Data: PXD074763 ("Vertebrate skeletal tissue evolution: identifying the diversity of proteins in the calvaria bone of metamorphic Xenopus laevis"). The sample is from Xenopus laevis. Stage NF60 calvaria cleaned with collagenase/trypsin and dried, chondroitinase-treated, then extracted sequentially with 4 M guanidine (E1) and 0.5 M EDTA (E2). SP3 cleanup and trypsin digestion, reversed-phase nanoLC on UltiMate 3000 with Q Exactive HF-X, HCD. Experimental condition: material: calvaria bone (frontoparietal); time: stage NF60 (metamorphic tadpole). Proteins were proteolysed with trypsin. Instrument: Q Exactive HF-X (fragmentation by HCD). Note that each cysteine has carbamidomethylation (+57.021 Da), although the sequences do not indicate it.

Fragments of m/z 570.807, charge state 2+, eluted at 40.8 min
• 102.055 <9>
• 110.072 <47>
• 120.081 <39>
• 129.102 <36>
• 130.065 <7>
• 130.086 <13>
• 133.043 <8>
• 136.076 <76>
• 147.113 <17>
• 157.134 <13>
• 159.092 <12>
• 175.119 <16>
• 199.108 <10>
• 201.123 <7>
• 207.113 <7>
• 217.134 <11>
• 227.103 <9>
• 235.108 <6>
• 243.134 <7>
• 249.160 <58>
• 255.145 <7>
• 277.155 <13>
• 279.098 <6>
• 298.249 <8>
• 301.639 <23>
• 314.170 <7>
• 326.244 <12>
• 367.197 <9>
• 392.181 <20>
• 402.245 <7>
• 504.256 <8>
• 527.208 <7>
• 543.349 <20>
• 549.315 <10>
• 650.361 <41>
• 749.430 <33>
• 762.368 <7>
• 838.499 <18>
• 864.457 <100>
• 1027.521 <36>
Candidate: IYDVTFNIR - 99%
Monoisotopic mass: 1139.5975 Da
Share of listed intensity explained: 58%
Bond coverage: 7 of 8
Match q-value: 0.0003
Marked peaks:
ion	m/z
imm. F	120.081
imm. Y	136.076
y1	175.119
internal VT	201.123
a2	249.160
b2	277.155
internal YD	279.098
b3	392.181
y3	402.245
y4	549.315
y5	650.361
y6	749.430
y7	864.457
y8	1027.521